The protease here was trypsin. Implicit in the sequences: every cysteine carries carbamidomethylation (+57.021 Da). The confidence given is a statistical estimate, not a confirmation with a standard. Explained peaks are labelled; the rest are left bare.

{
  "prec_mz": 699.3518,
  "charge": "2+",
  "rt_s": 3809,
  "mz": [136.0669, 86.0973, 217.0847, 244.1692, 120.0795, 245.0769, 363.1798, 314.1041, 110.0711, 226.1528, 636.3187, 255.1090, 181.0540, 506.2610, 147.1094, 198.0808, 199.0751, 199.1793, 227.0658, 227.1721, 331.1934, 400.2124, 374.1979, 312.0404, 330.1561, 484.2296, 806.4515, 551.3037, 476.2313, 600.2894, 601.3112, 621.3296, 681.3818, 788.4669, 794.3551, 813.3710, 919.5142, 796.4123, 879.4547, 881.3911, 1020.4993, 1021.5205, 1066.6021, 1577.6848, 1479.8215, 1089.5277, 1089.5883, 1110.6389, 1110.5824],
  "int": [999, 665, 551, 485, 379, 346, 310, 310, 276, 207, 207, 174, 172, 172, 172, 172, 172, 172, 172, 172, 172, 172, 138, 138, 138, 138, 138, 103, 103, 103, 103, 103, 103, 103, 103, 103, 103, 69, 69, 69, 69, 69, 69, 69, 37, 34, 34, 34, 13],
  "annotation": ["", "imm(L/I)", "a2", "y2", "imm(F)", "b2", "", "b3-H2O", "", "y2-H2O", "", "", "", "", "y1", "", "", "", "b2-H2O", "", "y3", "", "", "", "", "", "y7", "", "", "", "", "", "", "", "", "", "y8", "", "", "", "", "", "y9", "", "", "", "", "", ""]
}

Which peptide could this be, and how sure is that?
DESFISQFLSPK
Estimated probability: 99%

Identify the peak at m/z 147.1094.
Identity of m/z 147.1094: y1 - the last residue (K), charge 1+.

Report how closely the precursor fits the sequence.
Calculated m/z: 699.3510; error: +1.1 ppm.

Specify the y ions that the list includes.
y1, y2, y3, y7, y8 and y9.

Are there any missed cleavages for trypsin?
No missed sites.